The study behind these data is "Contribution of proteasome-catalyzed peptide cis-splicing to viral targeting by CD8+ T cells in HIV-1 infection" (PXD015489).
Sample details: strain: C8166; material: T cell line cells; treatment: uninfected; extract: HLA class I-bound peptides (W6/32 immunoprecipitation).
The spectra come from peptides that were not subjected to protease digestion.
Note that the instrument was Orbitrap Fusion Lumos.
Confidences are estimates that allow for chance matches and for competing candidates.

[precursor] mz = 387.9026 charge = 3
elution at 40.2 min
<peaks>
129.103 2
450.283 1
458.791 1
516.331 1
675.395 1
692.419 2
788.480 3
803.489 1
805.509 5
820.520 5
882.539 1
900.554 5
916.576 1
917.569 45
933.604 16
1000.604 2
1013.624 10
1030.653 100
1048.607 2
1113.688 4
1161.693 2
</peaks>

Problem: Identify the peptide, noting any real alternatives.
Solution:
* MPKLRTFRL - firm

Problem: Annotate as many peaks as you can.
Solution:
692.42	y5
805.51	y6
933.60	y7
1030.65	y8
675.40	y5-NH3
788.48	y6-NH3
916.58	y7-NH3
458.79	y7-NH3(2+)
1013.62	y8-NH3
1161.69	precursor